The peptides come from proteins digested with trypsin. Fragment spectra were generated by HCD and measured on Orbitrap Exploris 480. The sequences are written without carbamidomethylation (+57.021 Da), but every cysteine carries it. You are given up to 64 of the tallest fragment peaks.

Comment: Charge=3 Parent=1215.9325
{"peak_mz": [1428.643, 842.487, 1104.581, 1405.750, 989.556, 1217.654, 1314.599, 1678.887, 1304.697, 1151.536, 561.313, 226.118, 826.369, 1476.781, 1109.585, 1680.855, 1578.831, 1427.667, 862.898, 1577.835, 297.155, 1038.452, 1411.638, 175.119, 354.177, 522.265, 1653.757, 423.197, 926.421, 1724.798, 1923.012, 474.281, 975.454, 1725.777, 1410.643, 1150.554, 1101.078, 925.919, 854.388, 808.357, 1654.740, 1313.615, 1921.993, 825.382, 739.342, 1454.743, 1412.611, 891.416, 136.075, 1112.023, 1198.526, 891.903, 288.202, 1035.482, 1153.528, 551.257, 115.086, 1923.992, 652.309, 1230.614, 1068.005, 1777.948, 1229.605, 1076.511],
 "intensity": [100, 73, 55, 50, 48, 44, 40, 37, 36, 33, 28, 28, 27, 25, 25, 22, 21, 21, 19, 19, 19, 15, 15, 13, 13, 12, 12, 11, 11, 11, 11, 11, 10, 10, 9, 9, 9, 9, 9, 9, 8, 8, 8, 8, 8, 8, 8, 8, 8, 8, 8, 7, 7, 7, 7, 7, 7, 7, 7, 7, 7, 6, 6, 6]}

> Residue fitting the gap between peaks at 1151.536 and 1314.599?
Peak-to-peak difference 163.063; matches tyrosine (Y), residue mass 163.063.

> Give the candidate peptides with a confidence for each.
HN(deam)IGQTSSPDIYNPQAGSVTTATSLDFPALSWLR
P(correct): 90%
Other possibilities: HNIGQ(deam)TSSPDIYNPQAGSVTTATSLDFPALSWLR (confidence 5%)

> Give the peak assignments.
1428.64 [b13], 842.49 [y7], 1104.58 [y9], 1405.75 [y12], 989.56 [y8], 1217.65 [y10], 1314.60 [b12], 1678.89 [y15], 1304.70 [y11], 1151.54 [b11], 561.31 [y4], 226.12 [int(PQ)], 826.37 [b8], 1476.78 [y13], 1109.59 [y21++], 1578.83 [y14 iso1], 862.90 [b16++], 1577.84 [y14], 297.16 [int(PQA)], 1038.45 [b10], 1411.64 [b13-H2O iso1], 175.12 [y1], 354.18 [int(PQAG)], 1653.76 [b15], 423.20 [b4], 926.42 [b18-NH3++], 1724.80 [b16], 1923.01 [y18 iso1], 474.28 [y3], 975.45 [b19-H2O++], 1410.64 [b13-H2O], 1101.08 [y21-NH3++], 925.92 [b18-H2O++], 854.39 [b16-NH3++], 808.36 [b8-H2O], 1921.99 [y18], 739.34 [b7], 891.42 [b17++], 136.08 [immonium Y], 1112.02 [b22-H2O++], 288.20 [y2], 551.26 [b5], 652.31 [b6], 1777.95 [y16], 1076.51 [b21-H2O++]

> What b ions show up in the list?
b4, b5, b6, b7, b8, b10, b11, b12, b13, b15, b16 and b17.

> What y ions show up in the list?
y1, y2, y3, y4, y7, y8, y9, y10, y11, y12, y13, y14, y15, y16, y18 and y21.

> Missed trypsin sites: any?
Missed cleavages: none.

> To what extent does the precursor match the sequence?
Compared with the calculated m/z (1215.9322), the error amounts to +0.3 ppm.